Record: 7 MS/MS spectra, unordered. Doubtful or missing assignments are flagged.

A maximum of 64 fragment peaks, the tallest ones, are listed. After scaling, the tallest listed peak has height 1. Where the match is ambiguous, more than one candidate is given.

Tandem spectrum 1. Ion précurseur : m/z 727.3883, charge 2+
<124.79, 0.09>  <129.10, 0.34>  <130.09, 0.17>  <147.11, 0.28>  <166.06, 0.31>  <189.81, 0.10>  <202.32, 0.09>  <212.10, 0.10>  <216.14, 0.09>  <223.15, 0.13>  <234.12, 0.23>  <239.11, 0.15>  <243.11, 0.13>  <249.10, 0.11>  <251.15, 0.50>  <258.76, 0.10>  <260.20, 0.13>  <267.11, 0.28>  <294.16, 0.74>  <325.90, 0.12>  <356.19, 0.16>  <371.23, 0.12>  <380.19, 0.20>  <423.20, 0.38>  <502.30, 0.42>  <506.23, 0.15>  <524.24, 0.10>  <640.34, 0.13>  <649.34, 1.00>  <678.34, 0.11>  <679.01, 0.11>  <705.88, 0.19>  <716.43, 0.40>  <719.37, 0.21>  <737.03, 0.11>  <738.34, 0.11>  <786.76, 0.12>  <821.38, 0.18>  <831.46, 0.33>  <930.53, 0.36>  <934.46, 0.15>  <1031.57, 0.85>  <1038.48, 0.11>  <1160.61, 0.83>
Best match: (+43.01)-IHETVDTINQLK, probability 90%
Calculated monoisotopic mass: 1452.7573 Da
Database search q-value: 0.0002
Protein match: Brahma-associated protein of 60 kDa isoform X1 (LOC113508807, A0A7E5X4V9)
Neutral mass: 1452.762 Da
Order not fixed by the main ion series: T7-I8, N9-Q10
Labelled peaks:
649.34  y_11^2
1031.57  y_9
1160.61  y_10
294.16  b_2
502.30  y_4
716.43  y_6
423.20  b_3
930.53  y_8
129.10  a_1
831.46  y_7
147.11  y_1
267.11  int. HE
821.38  b_7-H2O
130.09  y_1-NH3
356.19  int. INQ
506.23  b_4-H2O
934.46  b_8-H2O
239.11  int. HE-CO
260.20  y_2
640.34  y_11-H2O^2
243.11  int. NQ
371.23  y_3-NH3
249.10  int. HE-H2O
738.34  b_6
524.24  b_4

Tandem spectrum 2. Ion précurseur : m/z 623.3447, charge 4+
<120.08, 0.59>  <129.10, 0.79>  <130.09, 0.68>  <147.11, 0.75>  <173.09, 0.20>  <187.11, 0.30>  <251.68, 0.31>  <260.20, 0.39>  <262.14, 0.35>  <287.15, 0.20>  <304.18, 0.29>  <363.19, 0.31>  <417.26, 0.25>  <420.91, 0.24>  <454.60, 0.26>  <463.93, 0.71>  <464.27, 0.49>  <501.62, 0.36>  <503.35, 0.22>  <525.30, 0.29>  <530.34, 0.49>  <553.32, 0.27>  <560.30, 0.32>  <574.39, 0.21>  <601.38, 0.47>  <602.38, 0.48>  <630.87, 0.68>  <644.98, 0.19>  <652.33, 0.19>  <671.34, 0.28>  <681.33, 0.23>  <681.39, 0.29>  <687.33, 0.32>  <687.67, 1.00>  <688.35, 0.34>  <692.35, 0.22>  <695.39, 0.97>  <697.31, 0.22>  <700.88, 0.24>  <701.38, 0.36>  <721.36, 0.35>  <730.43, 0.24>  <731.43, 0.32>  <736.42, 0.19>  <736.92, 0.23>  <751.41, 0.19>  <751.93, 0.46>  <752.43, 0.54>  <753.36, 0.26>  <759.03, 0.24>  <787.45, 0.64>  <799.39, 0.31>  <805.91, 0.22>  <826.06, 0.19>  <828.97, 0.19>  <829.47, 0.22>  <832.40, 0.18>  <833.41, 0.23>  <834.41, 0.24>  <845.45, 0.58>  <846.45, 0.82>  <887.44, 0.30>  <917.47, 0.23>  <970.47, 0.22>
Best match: TRGQLIQRLH(+57.02)ELATQQGQDLK, probability 20%; or (+57.02)-TRGQLIQRLHELATQQGQDLK, probability 10%
Positional isomers that this scan does not fully resolve.
Neutral mass: 2489.350 Da
Labelled peaks (first sequence):
695.39  b_11^2
129.10  y_1-H2O
147.11  y_1
463.93  b_11^3
130.09  y_1-NH3
630.87  b_10^2
787.45  b_13^2
752.43  b_12^2 M+1
751.93  b_12^2
260.20  y_2
501.62  b_12^3
560.30  y_5
799.39  y_7-NH3
525.30  b_13^3
671.34  y_6-NH3
420.91  b_10^3
917.47  y_8
829.47  b_14-H2O^2 M+1
828.97  b_14-H2O^2

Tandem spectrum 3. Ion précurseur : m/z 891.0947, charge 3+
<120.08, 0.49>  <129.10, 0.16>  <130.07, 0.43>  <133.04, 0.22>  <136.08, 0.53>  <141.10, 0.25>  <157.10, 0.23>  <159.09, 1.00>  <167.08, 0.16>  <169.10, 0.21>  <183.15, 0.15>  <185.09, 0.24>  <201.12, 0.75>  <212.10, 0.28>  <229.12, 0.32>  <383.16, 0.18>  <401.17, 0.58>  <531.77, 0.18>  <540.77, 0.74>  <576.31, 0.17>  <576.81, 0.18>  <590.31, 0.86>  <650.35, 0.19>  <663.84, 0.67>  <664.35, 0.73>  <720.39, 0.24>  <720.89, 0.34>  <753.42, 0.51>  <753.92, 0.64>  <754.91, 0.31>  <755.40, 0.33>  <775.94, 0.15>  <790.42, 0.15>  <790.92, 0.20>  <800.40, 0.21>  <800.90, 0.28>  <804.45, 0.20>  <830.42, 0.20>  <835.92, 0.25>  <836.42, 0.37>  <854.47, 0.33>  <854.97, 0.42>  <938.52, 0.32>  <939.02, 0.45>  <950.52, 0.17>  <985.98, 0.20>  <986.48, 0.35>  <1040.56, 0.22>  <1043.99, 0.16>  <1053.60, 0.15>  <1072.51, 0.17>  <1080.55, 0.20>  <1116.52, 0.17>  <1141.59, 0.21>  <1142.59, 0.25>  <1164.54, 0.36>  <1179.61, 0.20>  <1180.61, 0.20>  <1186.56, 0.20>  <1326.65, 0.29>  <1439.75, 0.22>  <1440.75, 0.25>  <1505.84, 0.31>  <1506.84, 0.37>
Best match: DLNPSGPYNC(+57.02)LLC(+57.02)SEWFINRSK isolated at M+1, probability 70%
Neutral mass: 2670.262 Da (M+1 peak)
Labelled peaks:
159.09  imm W
201.12  a_2
136.08  imm Y
120.08  imm F
1164.54  y_19^2
986.48  y_15-H2O^2
229.12  b_2
1326.65  y_10
133.04  imm C(cam)
531.77  y_8-NH3^2
1072.51  y_17^2
950.52  y_7
1043.99  y_16^2
129.10  y_1-H2O

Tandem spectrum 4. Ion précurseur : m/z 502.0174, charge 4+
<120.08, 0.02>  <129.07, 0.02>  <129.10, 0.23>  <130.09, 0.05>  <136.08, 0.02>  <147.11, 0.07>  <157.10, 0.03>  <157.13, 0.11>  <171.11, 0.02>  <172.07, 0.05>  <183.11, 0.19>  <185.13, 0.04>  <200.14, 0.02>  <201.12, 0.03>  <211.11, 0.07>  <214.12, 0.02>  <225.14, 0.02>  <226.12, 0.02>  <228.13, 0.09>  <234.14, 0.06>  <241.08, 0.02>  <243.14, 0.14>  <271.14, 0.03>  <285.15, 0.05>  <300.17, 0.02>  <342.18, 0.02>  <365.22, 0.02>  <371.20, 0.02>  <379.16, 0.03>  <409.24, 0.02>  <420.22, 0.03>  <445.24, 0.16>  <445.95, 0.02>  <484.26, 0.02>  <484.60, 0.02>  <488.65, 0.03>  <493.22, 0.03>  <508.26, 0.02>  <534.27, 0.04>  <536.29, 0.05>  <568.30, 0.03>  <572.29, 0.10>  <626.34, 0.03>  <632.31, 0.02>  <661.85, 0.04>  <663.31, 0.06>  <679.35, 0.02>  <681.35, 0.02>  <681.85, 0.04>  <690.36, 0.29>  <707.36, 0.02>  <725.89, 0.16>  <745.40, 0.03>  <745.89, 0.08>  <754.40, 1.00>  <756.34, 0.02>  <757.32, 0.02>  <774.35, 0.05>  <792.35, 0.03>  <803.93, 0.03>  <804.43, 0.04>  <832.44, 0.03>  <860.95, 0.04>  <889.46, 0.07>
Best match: (+43.01)-ALGGGVGAGAGAPRRHPDFAK, probability 80%
Neutral mass: 2004.040 Da
Labelled peaks:
690.36  y_13^2
129.10  y_1-H2O
183.11  y_3^2
725.89  y_14^2
445.24  y_19^4
228.13  b_2
745.89  y_15-NH3^2
889.46  y_19^2
147.11  y_1
130.09  y_1-NH3
285.15  b_3
172.07  int. GGG
536.29  y_16^3
661.85  y_12^2
804.43  y_16^2 M+1
860.95  y_18^2
681.85  y_13-NH3^2
832.44  y_17^2
271.14  int. GGGV
157.10  int. GV
745.40  y_15-H2O^2
803.93  y_16^2
568.30  b_14^2
201.12  y_2-NH3
200.14  a_2
484.60  y_14^3 M+1
365.22  y_3
484.26  y_14^3
171.11  int. LG
120.08  imm F
129.07  int. GA
226.12  int. GAP
342.18  b_4
214.12  int. GGV

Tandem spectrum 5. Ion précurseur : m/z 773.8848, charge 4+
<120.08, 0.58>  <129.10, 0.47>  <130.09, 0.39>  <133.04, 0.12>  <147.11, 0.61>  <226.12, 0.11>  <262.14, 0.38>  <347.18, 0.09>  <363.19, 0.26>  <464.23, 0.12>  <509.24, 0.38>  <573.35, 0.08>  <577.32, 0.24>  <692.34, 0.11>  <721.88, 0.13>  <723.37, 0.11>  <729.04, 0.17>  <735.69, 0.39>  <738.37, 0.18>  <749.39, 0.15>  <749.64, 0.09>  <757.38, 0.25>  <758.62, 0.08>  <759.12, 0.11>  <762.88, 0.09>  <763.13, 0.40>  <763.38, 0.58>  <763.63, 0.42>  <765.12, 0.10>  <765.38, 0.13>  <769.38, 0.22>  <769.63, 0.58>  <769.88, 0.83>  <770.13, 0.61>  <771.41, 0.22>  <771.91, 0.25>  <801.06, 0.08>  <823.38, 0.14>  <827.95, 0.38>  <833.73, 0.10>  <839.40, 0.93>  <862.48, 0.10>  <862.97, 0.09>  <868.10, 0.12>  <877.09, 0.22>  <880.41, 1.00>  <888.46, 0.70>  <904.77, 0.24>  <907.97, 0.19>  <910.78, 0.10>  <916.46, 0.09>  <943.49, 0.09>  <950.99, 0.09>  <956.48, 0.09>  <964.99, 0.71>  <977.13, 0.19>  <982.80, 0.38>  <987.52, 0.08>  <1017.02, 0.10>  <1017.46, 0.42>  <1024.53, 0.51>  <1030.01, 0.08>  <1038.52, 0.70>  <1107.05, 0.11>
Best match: (+43.01)-FRLIAEDVQGRNVLC(+57.02)NFHGMDLTTDK, probability 70%
Neutral mass: 3091.510 Da
Labelled peaks:
880.41  y_8
839.40  b_21^3
769.88  prec-NH3^4 M+1
964.99  b_16^2
1038.52  b_17^2
888.46  b_7
770.13  prec-NH3^4 M+2
147.11  y_1
769.63  prec-NH3^4
120.08  imm F
129.10  y_1-H2O
1017.46  y_9
735.69  y_19^3
130.09  y_1-NH3
827.95  b_14^2
509.24  y_9^2
262.14  y_2
982.80  b_25^3
363.19  y_3
771.91  b_13^2 M+1
757.38  b_19^3
577.32  y_5
771.41  b_13^2
769.38  prec-H2O^4
877.09  b_22^3
907.97  b_15^2
738.37  b_18^3
823.38  y_7
721.88  b_12^2
464.23  y_4
133.04  imm C(cam)
1107.05  b_18^2
692.34  y_6
910.78  b_23^3
956.48  b_16-NH3^2
347.18  b_2
1030.01  b_17-NH3^2
573.35  b_4
987.52  b_8
801.06  b_20^3

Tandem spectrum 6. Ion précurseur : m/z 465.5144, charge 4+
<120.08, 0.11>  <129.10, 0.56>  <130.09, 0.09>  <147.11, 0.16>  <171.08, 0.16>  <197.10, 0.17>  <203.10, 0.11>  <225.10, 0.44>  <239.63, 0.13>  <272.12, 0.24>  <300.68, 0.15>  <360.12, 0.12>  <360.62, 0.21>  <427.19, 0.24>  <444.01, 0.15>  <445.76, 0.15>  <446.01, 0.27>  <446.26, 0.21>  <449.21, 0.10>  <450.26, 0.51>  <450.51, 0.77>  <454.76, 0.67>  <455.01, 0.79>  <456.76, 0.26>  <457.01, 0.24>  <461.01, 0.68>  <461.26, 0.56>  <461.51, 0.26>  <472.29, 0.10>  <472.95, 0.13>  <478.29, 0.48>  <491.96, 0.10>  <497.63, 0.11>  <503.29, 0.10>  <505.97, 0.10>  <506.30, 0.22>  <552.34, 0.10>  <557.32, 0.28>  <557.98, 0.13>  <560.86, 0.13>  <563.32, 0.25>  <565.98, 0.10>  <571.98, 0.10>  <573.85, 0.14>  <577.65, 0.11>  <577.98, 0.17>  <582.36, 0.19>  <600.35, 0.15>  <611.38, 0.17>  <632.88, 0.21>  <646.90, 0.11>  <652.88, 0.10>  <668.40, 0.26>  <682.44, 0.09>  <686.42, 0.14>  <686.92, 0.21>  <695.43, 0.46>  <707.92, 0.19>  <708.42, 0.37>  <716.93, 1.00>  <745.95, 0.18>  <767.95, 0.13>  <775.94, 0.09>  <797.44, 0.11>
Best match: HSTTPATPRGK(+43.01)PGRKPK, probability 20%; or (+43.01)-HSTTPATPRGKPGRKPK, probability 10%
Positional isomers that this scan does not fully resolve.
Neutral mass: 1858.028 Da
Labelled peaks (first sequence):
716.93  y_13^2
461.01  prec-H2O^4
129.10  y_1-H2O
461.26  prec-NH3^4
478.29  y_13^3
225.10  b_2
708.42  y_13-NH3^2
668.40  y_12^2
427.19  b_4
632.88  y_11^2
582.36  y_10^2
707.92  y_13-H2O^2
197.10  a_2
147.11  y_1
573.85  y_10-NH3^2
682.44  y_6
130.09  y_1-NH3

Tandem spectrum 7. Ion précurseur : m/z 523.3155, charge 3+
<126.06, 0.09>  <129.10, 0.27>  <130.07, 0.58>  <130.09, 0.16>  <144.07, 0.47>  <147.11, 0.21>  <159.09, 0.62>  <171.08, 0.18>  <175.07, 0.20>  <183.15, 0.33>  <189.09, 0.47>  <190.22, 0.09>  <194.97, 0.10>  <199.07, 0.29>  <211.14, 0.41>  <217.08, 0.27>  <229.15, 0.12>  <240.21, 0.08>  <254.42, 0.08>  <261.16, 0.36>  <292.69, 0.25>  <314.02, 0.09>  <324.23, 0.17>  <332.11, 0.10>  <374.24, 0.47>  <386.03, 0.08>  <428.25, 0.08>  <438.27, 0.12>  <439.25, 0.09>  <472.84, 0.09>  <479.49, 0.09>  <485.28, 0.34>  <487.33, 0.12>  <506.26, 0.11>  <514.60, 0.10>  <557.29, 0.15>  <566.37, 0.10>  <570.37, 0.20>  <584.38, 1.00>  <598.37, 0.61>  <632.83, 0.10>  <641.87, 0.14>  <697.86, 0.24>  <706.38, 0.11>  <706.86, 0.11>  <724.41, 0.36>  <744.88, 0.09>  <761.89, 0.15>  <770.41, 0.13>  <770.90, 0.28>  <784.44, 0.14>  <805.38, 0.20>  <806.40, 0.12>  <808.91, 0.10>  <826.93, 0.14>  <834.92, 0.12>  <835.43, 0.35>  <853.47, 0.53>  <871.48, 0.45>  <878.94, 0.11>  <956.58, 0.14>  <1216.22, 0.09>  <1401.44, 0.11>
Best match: none found
Neutral mass: 1566.925 Da

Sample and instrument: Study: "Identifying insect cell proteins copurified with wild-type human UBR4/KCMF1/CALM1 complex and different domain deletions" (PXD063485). The sample was sourced from Trichoplusia ni. Experimental condition: strain: High Five cells; material: purified recombinant human UBR4/KCMF1/CALM1 complex with copurified insect proteins; extract: HisTrap affinity and size-exclusion purification. The peptides come from proteins digested with trypsin. Spectra from Orbitrap Exploris 480, fragmentation method HCD.